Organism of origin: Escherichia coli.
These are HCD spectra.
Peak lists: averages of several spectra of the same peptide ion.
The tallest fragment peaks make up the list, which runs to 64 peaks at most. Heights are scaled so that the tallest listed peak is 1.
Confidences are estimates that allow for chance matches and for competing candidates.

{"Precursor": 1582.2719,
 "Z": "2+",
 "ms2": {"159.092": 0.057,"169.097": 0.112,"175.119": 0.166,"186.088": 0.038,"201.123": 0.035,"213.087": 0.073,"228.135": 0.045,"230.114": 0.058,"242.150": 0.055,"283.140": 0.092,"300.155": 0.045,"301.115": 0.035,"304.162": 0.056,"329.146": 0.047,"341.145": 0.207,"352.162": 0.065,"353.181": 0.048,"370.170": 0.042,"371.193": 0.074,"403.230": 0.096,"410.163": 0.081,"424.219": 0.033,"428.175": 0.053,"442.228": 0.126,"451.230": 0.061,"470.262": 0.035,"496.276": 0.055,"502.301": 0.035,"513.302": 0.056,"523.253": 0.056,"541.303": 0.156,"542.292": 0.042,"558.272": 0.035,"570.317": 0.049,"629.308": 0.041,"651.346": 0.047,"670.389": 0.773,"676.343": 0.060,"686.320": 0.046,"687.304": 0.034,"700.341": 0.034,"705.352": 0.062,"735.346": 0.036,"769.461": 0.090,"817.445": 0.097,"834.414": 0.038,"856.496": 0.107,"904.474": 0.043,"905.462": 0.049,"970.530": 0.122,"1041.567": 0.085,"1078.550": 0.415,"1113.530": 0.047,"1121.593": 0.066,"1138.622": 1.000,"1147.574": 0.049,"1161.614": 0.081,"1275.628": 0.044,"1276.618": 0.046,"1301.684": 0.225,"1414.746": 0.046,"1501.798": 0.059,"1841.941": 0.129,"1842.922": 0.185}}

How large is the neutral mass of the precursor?
3162.529 Da, calculated as (m/z − 1.00728) × 2.

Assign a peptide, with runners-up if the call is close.
QVAADANLAASM[Oxidation]YPDQSLYPANSVPAVVER
Match probability: 99%

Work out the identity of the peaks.
m/z 169.097: internal-PA
m/z 175.119: y1
m/z 186.088: internal-AN
m/z 201.123: internal-SL
m/z 213.087: internal-PD
m/z 228.135: b2
m/z 230.114: internal-AAS
m/z 242.150: internal-VAA
m/z 283.140: internal-PAN
m/z 301.115: internal-DAN
m/z 304.162: y2
m/z 329.146: internal-AADA
m/z 341.145: internal-PDQ
m/z 353.181: b4-NH3
m/z 370.170: internal-PANS
m/z 403.230: y3
m/z 428.175: internal-PDQS
m/z 496.276: internal-PAVVE
m/z 502.301: y4
m/z 670.389: y6
m/z 769.461: y7
m/z 856.496: y8
m/z 970.530: y9
m/z 1041.567: y10
m/z 1121.593: y11-NH3
m/z 1138.622: y11
m/z 1301.684: y12
m/z 1501.798: y14
m/z 1841.941: y17
m/z 1842.922: y17 13C

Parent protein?
Isocitrate lyase (aceA, P0A9G6), residues 94 to 123.

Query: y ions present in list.
y1, y2, y3, y4, y6, y7, y8, y9, y10, y11, y12, y14 and y17.

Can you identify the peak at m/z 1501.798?
Identity of m/z 1501.798: y14 - the last 14 residues (SLYPANSVPAVVER), charge 1+.